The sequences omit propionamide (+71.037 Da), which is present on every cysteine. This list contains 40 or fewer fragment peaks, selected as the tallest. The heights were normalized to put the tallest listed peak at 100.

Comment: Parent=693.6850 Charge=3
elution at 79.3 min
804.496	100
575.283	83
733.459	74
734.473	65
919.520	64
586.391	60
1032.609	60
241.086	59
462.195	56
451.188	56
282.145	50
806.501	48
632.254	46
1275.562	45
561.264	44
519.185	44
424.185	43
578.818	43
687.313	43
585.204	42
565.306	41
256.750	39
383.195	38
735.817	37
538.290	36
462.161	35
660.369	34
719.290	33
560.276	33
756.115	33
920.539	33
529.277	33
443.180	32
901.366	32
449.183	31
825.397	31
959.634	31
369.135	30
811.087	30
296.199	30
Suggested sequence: EAVTSCQEQLDAFQVLVK
Estimated confidence: probable
Explained intensity: 35%
Bond coverage: 5 of 17
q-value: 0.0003
Neutral mass: 2078.033 Da
Residues the ladder does not order: E1-Q9, Q14-K18
Fragment annotation: b3-H2O = 282.145, b4-H2O = 383.195, internal DAFQ = 462.195, internal SCQE = 519.185, y5 = 586.391, y6 = 733.459, y7 = 804.496, b8-H2O = 901.366, y8 = 919.520, y9 = 1032.609, b11 = 1275.562

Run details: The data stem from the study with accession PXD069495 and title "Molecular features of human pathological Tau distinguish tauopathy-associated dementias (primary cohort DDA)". The sample was obtained from Homo sapiens. Sample details: material: cerebral cortex; clinical group: Alzheimer disease; extract: sarkosyl-insoluble fraction. The protein sample was treated with trypsin for digestion. Mass spectrometer used: timsTOF Pro.